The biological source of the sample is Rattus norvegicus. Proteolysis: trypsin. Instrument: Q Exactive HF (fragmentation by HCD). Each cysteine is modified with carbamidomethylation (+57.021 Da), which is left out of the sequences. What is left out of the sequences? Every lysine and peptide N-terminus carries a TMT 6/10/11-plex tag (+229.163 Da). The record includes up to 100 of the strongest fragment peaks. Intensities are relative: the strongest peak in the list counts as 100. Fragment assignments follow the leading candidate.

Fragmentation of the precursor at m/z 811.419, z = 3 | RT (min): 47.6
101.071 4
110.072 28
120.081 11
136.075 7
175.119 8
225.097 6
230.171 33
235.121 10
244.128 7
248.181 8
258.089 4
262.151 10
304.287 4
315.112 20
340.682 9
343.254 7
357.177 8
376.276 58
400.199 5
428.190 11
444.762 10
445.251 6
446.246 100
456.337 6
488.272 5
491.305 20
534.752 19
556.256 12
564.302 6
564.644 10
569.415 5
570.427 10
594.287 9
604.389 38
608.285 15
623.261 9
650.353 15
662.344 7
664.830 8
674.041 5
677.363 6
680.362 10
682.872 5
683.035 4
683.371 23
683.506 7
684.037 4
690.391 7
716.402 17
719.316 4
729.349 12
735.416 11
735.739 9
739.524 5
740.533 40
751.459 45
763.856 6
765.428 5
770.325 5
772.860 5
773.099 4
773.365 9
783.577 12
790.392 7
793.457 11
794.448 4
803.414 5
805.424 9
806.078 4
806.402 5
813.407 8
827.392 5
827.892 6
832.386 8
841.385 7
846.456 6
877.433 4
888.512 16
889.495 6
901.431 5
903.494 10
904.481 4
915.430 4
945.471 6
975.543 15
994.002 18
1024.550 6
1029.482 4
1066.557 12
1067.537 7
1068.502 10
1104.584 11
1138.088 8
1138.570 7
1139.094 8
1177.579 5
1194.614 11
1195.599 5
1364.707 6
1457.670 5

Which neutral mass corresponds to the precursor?
2431.235 Da; that is (m/z − 1.00728) times 3.

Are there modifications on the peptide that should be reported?
The answer is no.

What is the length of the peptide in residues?
It contains 16 residues.

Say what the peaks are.
376.276,y1 +K
491.305,y2 +D
604.389,y3 +L
751.459,y4 +F
888.512,y5 +H
444.762,y5^2+
975.543,y6 +S
488.272,y6^2+
1104.584,y7 +E
682.872,y9^2+ +FL
945.471,y13^2+
994.002,y14^2+ +P
446.246,b2 +TD
680.362,b4 +PH
340.682,b4^2+
1068.502,b7 +LCD
534.752,b7^2+
608.285,b8^2+ +F
664.830,b9^2+ +L
1457.670,b10 +E
729.349,b10^2+
772.860,b11^2+ +S
841.385,b12^2+ +H
662.344,b4-H2O
763.856,b11-H2O^2+
832.386,b12-H2O^2+
805.424,parent-H2O^3+
225.097,internal-SH
235.121,internal-PH
623.261,internal-PHLCD
770.325,internal-PHLCDF
110.072,imm. H
120.081,imm. F
230.171,tag ion
773.365,b11^2+ isotope

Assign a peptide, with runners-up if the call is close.
1) TDPHLCDFLESHFLDK | almost certain

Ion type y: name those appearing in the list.
y1, y2, y3, y4, y5, y6, y7, y9, y13 and y14.